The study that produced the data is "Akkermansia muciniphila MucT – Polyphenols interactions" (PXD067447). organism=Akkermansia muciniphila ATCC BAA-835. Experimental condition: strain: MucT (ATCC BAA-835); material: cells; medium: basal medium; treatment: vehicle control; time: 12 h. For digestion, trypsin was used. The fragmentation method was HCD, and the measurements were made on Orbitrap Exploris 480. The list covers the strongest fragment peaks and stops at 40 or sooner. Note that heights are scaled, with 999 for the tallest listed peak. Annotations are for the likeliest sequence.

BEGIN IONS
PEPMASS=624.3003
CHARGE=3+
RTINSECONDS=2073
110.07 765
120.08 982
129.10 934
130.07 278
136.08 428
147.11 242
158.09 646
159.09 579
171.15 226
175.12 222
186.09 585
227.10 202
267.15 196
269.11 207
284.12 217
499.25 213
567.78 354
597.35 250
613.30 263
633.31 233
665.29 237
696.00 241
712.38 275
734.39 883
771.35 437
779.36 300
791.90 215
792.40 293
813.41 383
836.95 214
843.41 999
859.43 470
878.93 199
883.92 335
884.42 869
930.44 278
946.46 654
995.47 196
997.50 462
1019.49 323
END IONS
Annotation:
- y1 +K, 147.11
- y4 +FFR, 597.35
- y5 +D, 712.38
- y12 2+, 734.39
- y13 2+ +D, 791.90
- y14 2+ +C, 843.41
- y15 2+ +A, 878.93
- b2 +NA, 186.09
- y1-H2O, 129.10
- a2, 158.09
- F immonium, 120.08
- y13 2+ 13C, 792.40
Leading candidate: NACDAARQDLTDFFRK
Posterior probability: 0.90
Modifications: none
Elemental formula: C79H123N25O26S
Calculated monoisotopic mass: 1869.8792 Da
Error: -0.1 ppm
Bond coverage: 7 of 15
Protein match: Putative lipoprotein (Amuc_2001, B2UP41)
Protein positions: 521-536
Organism: Akkermansia muciniphila
Residues whose order the peaks leave open: A5-T11, F13-R15